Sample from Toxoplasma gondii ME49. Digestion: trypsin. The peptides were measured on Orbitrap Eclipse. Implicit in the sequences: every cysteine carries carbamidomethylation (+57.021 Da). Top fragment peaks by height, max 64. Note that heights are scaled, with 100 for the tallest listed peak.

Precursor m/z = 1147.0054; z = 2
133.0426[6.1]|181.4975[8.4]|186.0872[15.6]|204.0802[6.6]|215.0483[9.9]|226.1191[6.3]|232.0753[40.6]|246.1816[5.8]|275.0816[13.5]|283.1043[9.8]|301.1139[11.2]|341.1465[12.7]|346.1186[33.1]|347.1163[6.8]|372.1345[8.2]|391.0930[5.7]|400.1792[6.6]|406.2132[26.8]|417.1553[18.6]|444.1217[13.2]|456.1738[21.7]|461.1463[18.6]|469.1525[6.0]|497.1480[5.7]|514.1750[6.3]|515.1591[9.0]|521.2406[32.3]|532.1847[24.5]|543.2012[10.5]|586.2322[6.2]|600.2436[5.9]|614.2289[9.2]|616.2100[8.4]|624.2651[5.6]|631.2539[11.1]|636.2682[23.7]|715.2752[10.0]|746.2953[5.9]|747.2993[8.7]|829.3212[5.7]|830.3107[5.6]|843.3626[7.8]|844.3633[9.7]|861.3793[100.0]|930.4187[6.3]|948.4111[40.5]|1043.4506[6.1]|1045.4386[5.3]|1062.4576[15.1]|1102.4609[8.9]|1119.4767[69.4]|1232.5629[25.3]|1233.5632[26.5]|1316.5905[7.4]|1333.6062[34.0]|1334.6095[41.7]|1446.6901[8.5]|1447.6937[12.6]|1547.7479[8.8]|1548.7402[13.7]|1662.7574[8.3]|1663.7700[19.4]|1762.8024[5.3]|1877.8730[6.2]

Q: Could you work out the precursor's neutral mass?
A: Result 2291.996 Da; calc: (m/z − 1.00728) × 2.

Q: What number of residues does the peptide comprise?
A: Residues: 21.

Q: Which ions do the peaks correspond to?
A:
| m/z | ion |
|---|---|
| 246.1816 | y2 |
| 406.2132 | y3 |
| 521.2406 | y4 |
| 636.2682 | y5 |
| 861.3793 | y7 |
| 948.4111 | y8 |
| 1062.4576 | y9 |
| 1119.4767 | y10 |
| 1232.5629 | y11 |
| 1333.6062 | y12 |
| 1446.6901 | y13 |
| 1547.7479 | y14 |
| 1662.7574 | y15 |
| 232.0753 | b2 |
| 346.1186 | b3 |
| 417.1553 | b4 |
| 532.1847 | b5 |
| 631.2539 | b6 |
| 747.2993 | y6-NH3 |
| 843.3626 | y7-H2O |
| 1045.4386 | y9-NH3 |
| 1102.4609 | y10-NH3 |
| 1316.5905 | y12-NH3 |
| 930.4187 | y17-NH3(2+) |
| 514.1750 | b5-H2O |
| 515.1591 | b5-NH3 |
| 614.2289 | b6-NH3 |
| 829.3212 | b8-H2O |
| 1043.4506 | b10-H2O |
| 204.0802 | a2 |
| 186.0872 | int. NA |
| 226.1191 | int. PQ |
| 275.0816 | int. CN |
| 301.1139 | int. NAD |
| 341.1465 | int. PQD |
| 391.0930 | int. DDC |
| 456.1738 | int. PQDD |
| 461.1463 | int. CNAD |
| 715.2752 | int. PQDDCV |
| 133.0426 | immonium C(cam) |
| 1233.5632 | y11 13C |
| 1334.6095 | y12 13C |
| 1447.6937 | y13 13C |
| 1548.7402 | y14 13C |

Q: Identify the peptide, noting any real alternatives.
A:
  ACNADVDTLTLGNSPQDDCVK, 0.99

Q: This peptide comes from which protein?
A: Helicase associated domain (Ha2) protein (TGME49_318440, A0A125YMN8), residues 1779 to 1799.

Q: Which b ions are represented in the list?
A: b2, b3, b4, b5 and b6.